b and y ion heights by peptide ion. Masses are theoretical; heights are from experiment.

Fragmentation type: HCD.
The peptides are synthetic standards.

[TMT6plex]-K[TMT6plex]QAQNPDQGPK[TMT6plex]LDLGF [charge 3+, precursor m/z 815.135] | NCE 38
* 166.086 (7.0) [y1]
* 223.108 (7.0) [y2]
* 294.218 (11.0) [b1++]
* 336.192 (1.0) [y3]
* 358.247 (34.0) [b2++]
* 393.766 (39.0) [b3++]
* 457.795 (65.0) [b4++]
* 514.816 (100.0) [b5++]
* 538.321 (1.0) [y8++]
* 563.343 (11.0) [b6++]
* 587.428 (23.0) [b1]
* 620.856 (62.0) [b7++]
* 684.885 (13.0) [b8++]
* 713.396 (7.0) [b9++]
* 715.487 (19.0) [b2]
* 761.923 (2.0) [b10++]
* 786.524 (15.0) [b3]
* 914.582 (15.0) [b4]
* 921.561 (2.0) [y6]
* 1018.613 (16.0) [y7]
* 1028.625 (28.0) [b5]
* 1075.635 (16.0) [y8]
* 1125.678 (2.0) [b6]
* 1203.693 (6.0) [y9]
* 1240.705 (6.0) [b7]
* 1318.720 (3.0) [y10]
* 1368.764 (2.0) [b8]
* 1415.773 (6.0) [y11]
* 1425.785 (2.0) [b9]

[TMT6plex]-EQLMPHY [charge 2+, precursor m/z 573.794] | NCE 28
* 319.140 (16.0) [y2]
* 359.213 (3.0) [b1]
* 416.193 (53.0) [y3]
* 483.257 (61.0) [b6++]
* 487.271 (6.0) [b2]
* 547.233 (2.0) [y4]
* 600.355 (35.0) [b3]
* 731.396 (100.0) [b4]
* 828.449 (5.0) [b5]

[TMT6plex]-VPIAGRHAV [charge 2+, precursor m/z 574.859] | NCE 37
* 326.182 (10.0) [y3]
* 329.239 (66.0) [b1]
* 410.743 (3.0) [y8++]
* 412.271 (12.0) [b6++]
* 480.801 (4.0) [b7++]
* 516.319 (5.0) [b8++]
* 539.305 (1.0) [y5]
* 539.375 (3.0) [b3]
* 667.434 (2.0) [b5]
* 723.426 (4.0) [y7]
* 820.479 (100.0) [y8]
* 823.535 (1.0) [b6]